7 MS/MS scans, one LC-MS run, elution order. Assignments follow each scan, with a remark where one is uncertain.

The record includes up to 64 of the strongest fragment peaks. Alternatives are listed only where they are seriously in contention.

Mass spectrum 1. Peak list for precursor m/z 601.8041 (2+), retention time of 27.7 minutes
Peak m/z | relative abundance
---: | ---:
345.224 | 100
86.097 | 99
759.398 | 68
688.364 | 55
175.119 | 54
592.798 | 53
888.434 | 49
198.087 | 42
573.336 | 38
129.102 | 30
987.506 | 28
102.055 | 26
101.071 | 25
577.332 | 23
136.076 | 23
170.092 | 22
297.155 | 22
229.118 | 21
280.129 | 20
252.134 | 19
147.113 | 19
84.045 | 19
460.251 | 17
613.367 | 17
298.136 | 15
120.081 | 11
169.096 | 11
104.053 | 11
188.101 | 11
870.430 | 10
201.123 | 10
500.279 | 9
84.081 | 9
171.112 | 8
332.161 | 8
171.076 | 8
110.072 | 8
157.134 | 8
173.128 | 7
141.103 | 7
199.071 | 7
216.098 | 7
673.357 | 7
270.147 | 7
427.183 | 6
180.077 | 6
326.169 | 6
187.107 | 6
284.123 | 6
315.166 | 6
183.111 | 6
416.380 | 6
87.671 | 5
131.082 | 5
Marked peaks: none made
Call: unassigned

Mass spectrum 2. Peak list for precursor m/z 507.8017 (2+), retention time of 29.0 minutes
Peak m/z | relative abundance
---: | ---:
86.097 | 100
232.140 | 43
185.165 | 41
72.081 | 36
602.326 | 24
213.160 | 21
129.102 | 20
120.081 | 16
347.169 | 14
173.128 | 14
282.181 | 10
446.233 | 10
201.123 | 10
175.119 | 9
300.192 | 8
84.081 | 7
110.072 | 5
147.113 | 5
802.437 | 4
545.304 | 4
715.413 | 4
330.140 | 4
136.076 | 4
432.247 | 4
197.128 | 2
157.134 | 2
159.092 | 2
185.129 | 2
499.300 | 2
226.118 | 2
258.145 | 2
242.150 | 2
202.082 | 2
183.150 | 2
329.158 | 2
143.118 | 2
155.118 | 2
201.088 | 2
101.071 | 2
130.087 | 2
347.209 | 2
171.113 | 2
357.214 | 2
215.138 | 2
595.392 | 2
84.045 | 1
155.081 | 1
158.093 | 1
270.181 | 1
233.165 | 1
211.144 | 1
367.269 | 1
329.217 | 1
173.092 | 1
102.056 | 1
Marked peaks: 72.081 -> immonium V, 84.045 -> immonium E-H2O, 86.097 -> immonium L/I, 101.071 -> immonium Q, 102.056 -> immonium E, 158.093 -> y1-NH3, 173.092 -> EA-CO internal, 173.128 -> IS-CO internal, 175.119 -> y1, 185.165 -> a2, 201.088 -> EA internal, 201.123 -> IS internal, 213.160 -> b2, 282.181 -> b3-H2O, 300.192 -> b3, 602.326 -> y5, 715.413 -> y6, 802.437 -> y7
Call: VISLVEAQR
Reliability: 35%

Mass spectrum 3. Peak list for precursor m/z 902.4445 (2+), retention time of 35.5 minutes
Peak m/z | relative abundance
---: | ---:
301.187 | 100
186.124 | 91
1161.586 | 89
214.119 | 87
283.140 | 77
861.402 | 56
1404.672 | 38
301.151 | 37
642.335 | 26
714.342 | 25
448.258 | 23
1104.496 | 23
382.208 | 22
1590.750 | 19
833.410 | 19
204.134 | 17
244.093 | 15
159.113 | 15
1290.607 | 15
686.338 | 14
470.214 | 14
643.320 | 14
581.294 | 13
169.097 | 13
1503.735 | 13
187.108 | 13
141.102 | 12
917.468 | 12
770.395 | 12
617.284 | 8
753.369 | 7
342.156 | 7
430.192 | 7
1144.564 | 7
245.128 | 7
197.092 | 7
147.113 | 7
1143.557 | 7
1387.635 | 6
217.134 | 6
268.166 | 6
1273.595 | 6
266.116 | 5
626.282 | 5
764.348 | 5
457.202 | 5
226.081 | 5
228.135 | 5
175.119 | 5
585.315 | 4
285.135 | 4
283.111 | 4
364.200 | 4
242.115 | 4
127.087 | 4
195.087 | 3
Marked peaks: none made
Call: no peptide assigned

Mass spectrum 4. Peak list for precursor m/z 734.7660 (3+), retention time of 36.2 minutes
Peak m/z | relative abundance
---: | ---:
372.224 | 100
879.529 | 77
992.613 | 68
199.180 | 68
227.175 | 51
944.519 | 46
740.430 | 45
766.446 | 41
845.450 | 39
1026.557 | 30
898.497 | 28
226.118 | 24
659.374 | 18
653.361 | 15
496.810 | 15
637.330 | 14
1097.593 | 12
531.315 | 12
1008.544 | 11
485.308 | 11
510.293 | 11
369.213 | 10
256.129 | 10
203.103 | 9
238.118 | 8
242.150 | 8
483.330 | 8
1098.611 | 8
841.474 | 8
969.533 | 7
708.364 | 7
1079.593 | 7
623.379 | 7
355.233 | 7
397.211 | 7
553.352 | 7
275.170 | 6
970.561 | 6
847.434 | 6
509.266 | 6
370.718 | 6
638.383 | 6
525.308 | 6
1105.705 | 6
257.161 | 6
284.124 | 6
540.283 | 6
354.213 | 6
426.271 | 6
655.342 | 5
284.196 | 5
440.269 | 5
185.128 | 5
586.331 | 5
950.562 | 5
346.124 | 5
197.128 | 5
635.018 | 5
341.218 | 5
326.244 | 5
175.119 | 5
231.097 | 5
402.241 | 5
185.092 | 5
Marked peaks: none made
Call: not identified

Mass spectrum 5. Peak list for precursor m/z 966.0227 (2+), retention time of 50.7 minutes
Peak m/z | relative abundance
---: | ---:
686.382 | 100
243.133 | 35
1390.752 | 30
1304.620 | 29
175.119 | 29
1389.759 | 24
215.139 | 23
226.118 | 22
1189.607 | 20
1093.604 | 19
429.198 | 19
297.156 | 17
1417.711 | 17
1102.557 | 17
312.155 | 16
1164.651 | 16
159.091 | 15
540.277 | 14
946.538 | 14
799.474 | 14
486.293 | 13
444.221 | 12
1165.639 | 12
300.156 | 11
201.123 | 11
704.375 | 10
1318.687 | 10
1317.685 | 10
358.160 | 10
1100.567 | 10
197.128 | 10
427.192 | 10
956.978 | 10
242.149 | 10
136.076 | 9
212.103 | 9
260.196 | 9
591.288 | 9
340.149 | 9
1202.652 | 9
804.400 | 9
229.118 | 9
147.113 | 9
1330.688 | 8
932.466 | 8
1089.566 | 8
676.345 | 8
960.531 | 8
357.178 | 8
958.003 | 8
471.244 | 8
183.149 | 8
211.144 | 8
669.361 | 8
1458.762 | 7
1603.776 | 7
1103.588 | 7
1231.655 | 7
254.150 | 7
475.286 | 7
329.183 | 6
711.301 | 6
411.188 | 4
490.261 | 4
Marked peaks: none made
Call: unassigned

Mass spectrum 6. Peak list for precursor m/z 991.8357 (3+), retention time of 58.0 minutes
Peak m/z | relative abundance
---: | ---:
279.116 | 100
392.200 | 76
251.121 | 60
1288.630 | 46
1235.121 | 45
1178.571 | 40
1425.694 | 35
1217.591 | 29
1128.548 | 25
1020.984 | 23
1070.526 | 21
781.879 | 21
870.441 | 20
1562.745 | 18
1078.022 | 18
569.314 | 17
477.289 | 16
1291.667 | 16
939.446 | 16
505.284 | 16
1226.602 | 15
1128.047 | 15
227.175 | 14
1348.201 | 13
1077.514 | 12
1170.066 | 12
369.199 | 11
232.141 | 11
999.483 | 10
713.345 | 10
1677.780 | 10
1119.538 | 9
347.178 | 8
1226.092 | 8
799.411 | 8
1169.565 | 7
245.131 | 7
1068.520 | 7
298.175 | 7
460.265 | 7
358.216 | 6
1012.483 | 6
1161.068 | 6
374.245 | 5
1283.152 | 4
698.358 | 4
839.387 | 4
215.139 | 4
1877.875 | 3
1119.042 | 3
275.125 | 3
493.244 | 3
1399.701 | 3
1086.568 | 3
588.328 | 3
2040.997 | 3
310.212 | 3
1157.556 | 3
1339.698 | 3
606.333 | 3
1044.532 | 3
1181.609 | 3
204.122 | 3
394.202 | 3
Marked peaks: 215.139 -> LT internal, 227.175 -> LI internal, 232.141 -> y2, 245.131 -> ML internal, 251.121 -> a2, 275.125 -> HH internal, 279.116 -> b2, 358.216 -> MLI internal, 369.199 -> y3, 392.200 -> b3, 477.289 -> a4, 505.284 -> b4, 569.314 -> y5, 698.358 -> y6, 713.345 -> y13++, 781.879 -> y14++, 799.411 -> y7, 839.387 -> y15++, 870.441 -> y8, 939.446 -> y17++, 999.483 -> y9, 1020.984 -> y18++, 1068.520 -> y19-H2O++, 1070.526 -> y10, 1077.514 -> y19++, 1078.022 -> y19++ 13C, 1119.042 -> y20-H2O++, 1119.538 -> y20-NH3++, 1128.047 -> y20++, 1128.548 -> y20++ 13C, 1169.565 -> y21-H2O++, 1170.066 -> y21-NH3++, 1178.571 -> y21++, 1217.591 -> y11, 1226.092 -> y22-H2O++, 1226.602 -> y22-NH3++, 1235.121 -> y22++, 1283.152 -> y23-NH3++, 1288.630 -> y12, 1291.667 -> y23++, 1339.698 -> y24-NH3++, 1348.201 -> y24++, 1425.694 -> y13, 1562.745 -> y14, 1677.780 -> y15, 1877.875 -> y17
Call: FMLILTTLYSLDHHAFAEATESLHGR
Reliability: 99%

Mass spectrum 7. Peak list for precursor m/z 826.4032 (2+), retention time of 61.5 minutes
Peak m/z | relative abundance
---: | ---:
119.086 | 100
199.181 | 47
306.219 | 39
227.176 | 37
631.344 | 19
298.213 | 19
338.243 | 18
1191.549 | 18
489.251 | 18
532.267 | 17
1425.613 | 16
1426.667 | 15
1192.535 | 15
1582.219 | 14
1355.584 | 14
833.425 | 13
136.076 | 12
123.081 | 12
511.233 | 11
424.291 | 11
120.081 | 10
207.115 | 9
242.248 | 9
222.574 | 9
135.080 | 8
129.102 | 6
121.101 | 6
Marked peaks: 129.102 -> y1-H2O, 136.076 -> immonium Y, 199.181 -> a2, 227.176 -> b2, 298.213 -> b3, 532.267 -> y6, 631.344 -> y7, 833.425 -> y9, 1191.549 -> b12, 1425.613 -> y15
Call: IIAYGDADAMVAGGAEK
Reliability: 90%

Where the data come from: organism=Salmonella enterica subsp. enterica serovar Cerro. The sample: strain: Cerro 87; material: cell lysate pull-down; medium: LB; treatment: PT-modified DNA probe B12 pull-down. The protease used was trypsin. The measurements were made on Q Exactive.